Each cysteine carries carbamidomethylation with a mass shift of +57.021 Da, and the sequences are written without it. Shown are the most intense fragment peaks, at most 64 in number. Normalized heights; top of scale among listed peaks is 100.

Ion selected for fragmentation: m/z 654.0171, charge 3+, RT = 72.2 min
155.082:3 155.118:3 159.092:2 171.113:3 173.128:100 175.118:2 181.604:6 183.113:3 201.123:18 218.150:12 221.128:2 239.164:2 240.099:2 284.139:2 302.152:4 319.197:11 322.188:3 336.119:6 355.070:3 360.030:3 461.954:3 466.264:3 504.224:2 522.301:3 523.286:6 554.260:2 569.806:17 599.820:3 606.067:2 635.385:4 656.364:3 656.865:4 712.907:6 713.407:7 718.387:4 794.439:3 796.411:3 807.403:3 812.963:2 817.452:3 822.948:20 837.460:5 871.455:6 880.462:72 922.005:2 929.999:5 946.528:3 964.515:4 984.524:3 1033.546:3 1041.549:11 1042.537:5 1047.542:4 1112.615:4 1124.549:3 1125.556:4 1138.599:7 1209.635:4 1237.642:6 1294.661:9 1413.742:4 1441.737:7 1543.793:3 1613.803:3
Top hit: TVDGYLLRVFCIGFTAK
Match confidence: 0.99
PTMs: only the fixed ones
Formula: C91H142N22O24S
Mass error: +0.3 ppm
Bond coverage: 12 of 16
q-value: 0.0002
Protein's organism: Drosophila melanogaster
Observed mass: 1959.029 Da
Annotation: 171.113 int IG, 173.128 a2, 183.113 b2-H2O, 201.123 b2, 218.150 y2, 319.197 y3, 336.119 int DGY, 466.264 y4, 523.286 y5, 599.820 y10^2, 656.364 y11^2, 656.865 y11^2 iso1, 712.907 y12^2, 713.407 y12^2 iso1, 794.439 y13^2, 822.948 y14^2, 871.455 y15-H2O^2, 880.462 y15^2, 929.999 y16^2, 1042.537 y9

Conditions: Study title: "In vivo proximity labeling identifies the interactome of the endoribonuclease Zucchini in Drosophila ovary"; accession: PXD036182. The biological source of the sample is Drosophila melanogaster. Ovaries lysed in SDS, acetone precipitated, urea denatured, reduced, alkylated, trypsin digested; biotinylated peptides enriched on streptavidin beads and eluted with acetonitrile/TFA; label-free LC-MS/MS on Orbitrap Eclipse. The sample: material: ovary; extract: streptavidin-enriched biotinylated peptides. Proteins were subjected to digestion with trypsin. The mass spectrometer used was Orbitrap Eclipse, with HCD as the fragmentation method.